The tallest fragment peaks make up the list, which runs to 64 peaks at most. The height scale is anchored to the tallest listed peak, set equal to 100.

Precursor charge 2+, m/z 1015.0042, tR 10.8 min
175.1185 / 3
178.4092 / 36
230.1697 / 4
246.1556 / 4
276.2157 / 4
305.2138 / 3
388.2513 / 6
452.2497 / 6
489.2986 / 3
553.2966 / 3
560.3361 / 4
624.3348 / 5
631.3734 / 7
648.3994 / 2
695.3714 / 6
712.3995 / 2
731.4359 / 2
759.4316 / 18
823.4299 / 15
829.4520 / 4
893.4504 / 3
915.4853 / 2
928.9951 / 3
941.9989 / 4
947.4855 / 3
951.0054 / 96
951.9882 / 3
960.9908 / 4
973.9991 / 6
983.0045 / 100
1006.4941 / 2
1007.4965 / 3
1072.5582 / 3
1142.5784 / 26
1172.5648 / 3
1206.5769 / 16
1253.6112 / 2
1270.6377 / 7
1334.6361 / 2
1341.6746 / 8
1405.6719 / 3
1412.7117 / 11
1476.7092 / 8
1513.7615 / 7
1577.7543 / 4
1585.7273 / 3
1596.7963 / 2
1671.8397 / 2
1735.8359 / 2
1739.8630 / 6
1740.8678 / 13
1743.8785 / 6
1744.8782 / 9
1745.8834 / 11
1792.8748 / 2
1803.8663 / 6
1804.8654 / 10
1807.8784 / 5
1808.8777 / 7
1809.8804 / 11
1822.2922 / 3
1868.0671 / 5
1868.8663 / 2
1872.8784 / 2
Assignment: [TMTpro]-M[Oxidation]TAAQPSETTVGNM[Oxidation]VR, 90%
Share of listed intensity explained: 48%; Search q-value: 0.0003; Observed mass: 2027.994 Da; Stretches of unproven order: P6-E8, T9-V15
Peak annotations: 175.12 [y1+], 305.21 [cleaved tag], 452.25 [b1+], 489.30 [b2-CH4SO+], 553.30 [b2+], 560.34 [b3-CH4SO+], 624.33 [b3+], 631.37 [b4-CH4SO+], 695.37 [b4+], 759.43 [b5-CH4SO+], 823.43 [b5+], 829.45 [y8-CH4SO+], 893.45 [y8+], 983.00 [p-CH4SO++], 1006.49 [p-NH3++], 1072.56 [b8-CH4SO+], 1142.58 [y11-CH4SO+], 1206.58 [y11+], 1270.64 [y12-CH4SO+], 1334.64 [y12+], 1341.67 [y13-CH4SO+], 1405.67 [y13+], 1412.71 [y14-CH4SO+], 1476.71 [y14+], 1513.76 [y15-CH4SO+], 1577.75 [y15+]

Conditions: The sample derives from Homo sapiens. Recorded for this sample: strain: HCT116; material: cell lysate; extract: soluble fraction after 48-58 °C heat gradient; multiplexed treatments: water control, O-acetyl-ADP-ribose, ADP-ribose, nicotinamide, NAD, AMP (1 mM each). Protein digestion was performed with trypsin. The instrument was Orbitrap Fusion Lumos, and the fragmentation method was HCD.